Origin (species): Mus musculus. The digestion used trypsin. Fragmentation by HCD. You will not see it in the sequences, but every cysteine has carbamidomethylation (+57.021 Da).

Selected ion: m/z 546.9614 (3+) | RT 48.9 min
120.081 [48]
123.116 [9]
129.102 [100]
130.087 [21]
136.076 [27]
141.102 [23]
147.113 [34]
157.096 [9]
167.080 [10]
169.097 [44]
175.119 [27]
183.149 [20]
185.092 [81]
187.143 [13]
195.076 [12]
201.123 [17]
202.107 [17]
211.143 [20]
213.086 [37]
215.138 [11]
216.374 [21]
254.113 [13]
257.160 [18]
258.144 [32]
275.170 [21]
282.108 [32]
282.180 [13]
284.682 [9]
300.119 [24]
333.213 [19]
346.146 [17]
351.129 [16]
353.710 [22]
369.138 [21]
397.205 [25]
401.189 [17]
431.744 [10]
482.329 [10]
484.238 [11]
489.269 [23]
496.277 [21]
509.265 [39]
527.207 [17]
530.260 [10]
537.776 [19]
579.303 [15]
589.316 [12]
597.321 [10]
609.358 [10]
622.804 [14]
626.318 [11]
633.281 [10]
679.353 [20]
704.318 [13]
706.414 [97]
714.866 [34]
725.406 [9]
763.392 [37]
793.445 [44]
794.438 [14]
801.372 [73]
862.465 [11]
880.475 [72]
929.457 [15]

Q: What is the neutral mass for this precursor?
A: Evaluating 3 × (m/z − 1.00728) gives 1637.862 Da.

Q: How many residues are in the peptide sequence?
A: 15 residues in total.

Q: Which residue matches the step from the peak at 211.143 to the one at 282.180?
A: The difference is 71.037, which corresponds to alanine (A), residue mass 71.037.

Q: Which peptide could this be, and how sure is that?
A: IPALDSLKPANEDQK [0.99]

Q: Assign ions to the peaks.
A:
129.10  y1-18
130.09  y1-17
147.11  y1
183.15  a2
211.14  b2
257.16  y2-18
258.14  y2-17
275.17  y2
282.18  b3
397.21  internal-PALD
401.19  y7^2+
484.24  internal-PALDS
509.27  y14^3+
527.21  internal-PANED
597.32  b6
622.80  y11^2+
633.28  y5
679.35  y12^2+
704.32  y6
714.87  y13^2+
763.39  y14^2+
801.37  y7
929.46  y8